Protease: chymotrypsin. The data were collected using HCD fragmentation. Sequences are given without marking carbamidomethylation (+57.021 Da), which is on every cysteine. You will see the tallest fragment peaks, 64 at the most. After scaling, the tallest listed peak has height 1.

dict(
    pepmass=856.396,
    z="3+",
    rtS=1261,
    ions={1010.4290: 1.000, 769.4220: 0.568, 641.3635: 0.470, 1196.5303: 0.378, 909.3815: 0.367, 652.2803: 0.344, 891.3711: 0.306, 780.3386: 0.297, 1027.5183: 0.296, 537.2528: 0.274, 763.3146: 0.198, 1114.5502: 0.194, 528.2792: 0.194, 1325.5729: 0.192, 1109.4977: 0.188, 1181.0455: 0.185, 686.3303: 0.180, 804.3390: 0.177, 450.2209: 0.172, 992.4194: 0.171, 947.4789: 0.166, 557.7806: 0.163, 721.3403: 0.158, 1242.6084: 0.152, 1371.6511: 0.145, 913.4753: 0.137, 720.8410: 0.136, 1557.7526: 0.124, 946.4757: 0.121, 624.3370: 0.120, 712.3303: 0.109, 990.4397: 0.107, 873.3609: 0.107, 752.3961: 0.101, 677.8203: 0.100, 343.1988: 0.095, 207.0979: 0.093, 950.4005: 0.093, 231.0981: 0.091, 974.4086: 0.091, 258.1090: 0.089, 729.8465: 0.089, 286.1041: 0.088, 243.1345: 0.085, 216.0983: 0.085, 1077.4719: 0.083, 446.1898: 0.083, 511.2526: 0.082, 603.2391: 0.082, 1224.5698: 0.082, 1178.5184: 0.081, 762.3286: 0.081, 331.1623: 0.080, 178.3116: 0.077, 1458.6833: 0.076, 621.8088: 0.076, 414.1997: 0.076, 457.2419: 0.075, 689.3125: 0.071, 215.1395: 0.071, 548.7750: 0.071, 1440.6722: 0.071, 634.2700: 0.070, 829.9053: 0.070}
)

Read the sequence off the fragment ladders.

From precursor m/z 856.396 and charge 3+, the neutral mass comes to 2566.166 Da.

y ladder, starting at 19.018 for water plus a proton, read from the C-terminus:
y2 207.0979: +188.0801 = a gap that fits G + M, or S + T (order open)
y4 450.2209: +243.1230 = a gap that fits D + K, or R + S (order open)
y5 537.2528: +87.0319 = S
y6 652.2803: +115.0275 = D
y7 780.3386: +128.0583 = Q
y8 909.3815: +129.0429 = E
y9 1010.4290: +101.0475 = T
y10 1109.4977: +99.0687 = V
y11 1196.5303: +87.0326 = S
y12 1325.5729: +129.0426 = E
Gap between the last y ion and the whole peptide (MH+): 1241.60 = an unresolved gap

b ions, from the N-terminus, starting at a proton (1.007):
b(n) 343.1988: +342.1915 = a gap that fits R + W (order open)
b(n) 457.2419: +114.0431 = N
b(n) 528.2792: +71.0373 = A
b(n) 641.3635: +113.0843 = L/I
b(n) 769.4220: +128.0585 = Q
b(n) 913.4753: +144.0533 = a gap that fits G + S (order open)
b(n) 1027.5183: +114.0430 = N
b(n) 1114.5502: +87.0319 = S
b(n) 1242.6084: +128.0582 = Q
b(n) 1371.6511: +129.0427 = E
b(n) 1458.6833: +87.0322 = S
b(n) 1557.7526: +99.0693 = V

Sequence with mass gaps: (342.1915 Da)NALQ(144.0533 Da)NSQESVTEQDS(243.1230 Da)(188.0801 Da). L is written for L/I.

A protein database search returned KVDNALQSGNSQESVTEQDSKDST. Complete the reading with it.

KVD accounts for the 342.1915 gap (calc. 342.190).
SG accounts for the 144.0533 gap (calc. 144.053).
KD accounts for the 243.1230 gap (calc. 243.122).
ST accounts for the 188.0801 gap (calc. 188.080).
Whole peptide: calculated 2566.163 Da, measured 2566.166.

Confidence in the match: near certain, 99%
Peak assignments:
ion	m/z
y9	1010.4290
b7	769.4220
b6	641.3635
y11	1196.5303
y8	909.3815
y6	652.2803
y8-H2O	891.3711
y7	780.3386
b10	1027.5183
y5	537.2528
y7-NH3	763.3146
b11	1114.5502
b5	528.2792
y12	1325.5729
y10	1109.4977
b22 2+	1181.0455
b13 2+	686.3303
y4	450.2209
y9-H2O	992.4194
b11 2+	557.7806
b14-H2O 2+ M+1	721.3403
b12	1242.6084
b13	1371.6511
b9	913.4753
b14-H2O 2+	720.8410
b15	1557.7526
b6-NH3	624.3370
b7-NH3	752.3961
b13-NH3 2+	677.8203
b3	343.1988
y2	207.0979
internal-TE	231.0981
internal-QE	258.1090
b14 2+	729.8465
internal-QS	216.0983
y8-H2O 2+	446.1898
b5-NH3	511.2526
b23 2+	1224.5698
y11-H2O	1178.5184
y7-H2O	762.3286
internal-DSK	331.1623
b14	1458.6833
b12 2+	621.8088
internal-DNAL	414.1997
b4	457.2419
b11-H2O 2+	548.7750
b14-H2O	1440.6722
y6-H2O	634.2700
b16 2+	829.9053